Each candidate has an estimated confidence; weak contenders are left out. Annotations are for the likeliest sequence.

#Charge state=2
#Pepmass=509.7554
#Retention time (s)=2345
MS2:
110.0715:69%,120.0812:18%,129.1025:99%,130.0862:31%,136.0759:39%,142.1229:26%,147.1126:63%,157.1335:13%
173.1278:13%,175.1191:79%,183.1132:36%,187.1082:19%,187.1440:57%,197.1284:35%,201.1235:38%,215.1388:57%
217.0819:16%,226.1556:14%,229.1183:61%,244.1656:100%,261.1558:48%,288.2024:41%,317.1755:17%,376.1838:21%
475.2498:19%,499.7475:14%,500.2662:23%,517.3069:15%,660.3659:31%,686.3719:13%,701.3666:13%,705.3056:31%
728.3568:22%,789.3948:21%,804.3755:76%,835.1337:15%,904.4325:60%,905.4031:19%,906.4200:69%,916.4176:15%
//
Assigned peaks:
m/z 129.1025: y1-H2O
m/z 130.0862: y1-NH3
m/z 147.1126: y1
m/z 187.1440: a2
m/z 197.1284: b2-H2O
m/z 215.1388: b2
m/z 261.1558: y2
m/z 376.1838: y3
m/z 475.2498: y4
m/z 705.3056: y6
m/z 804.3755: y7
Candidate: LTVDDVDNK
Reliability: 0.99
Molecular formula: C42H71N11O18; Calculated monoisotopic mass: 1017.4979 Da; Backbone bonds with an ion: 6 of 8; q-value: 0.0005; Observed mass: 1017.496 Da; Order not shown by the fragments: L1-T2

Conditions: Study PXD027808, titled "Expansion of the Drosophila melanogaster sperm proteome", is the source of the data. The sample is from Drosophila melanogaster. Experimental condition: strain: w1118; material: sperm from seminal vesicles; time: 7 days old; medium: cornmeal medium. Peptides were generated by digestion with trypsin. Acquisition instrument: Q Exactive.